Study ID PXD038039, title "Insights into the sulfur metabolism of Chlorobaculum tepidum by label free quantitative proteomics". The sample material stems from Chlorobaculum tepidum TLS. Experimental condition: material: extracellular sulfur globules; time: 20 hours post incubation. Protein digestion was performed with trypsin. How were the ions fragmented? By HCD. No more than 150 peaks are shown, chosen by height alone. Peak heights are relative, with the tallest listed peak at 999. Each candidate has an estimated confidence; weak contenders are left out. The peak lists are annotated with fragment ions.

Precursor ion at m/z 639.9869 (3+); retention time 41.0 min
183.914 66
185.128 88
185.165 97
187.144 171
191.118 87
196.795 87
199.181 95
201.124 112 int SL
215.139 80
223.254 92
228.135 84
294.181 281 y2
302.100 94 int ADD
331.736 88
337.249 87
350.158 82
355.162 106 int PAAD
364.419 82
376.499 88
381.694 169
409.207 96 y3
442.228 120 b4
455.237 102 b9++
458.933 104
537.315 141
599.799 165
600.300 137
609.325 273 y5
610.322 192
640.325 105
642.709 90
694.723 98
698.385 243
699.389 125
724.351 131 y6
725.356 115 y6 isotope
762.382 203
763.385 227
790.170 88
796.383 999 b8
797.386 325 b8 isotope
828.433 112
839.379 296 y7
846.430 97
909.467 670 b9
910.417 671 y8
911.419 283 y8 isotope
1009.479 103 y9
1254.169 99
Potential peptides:
1. KPDTPAADLVADDSLDFK, probability 0.99
Modifications: none; Bond coverage: 9 of 17; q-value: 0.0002; From protein: Phosphoribosylformylglycinamidine synthase subunit PurL (purL, Q8KD17); Measured neutral mass: 1916.939 Da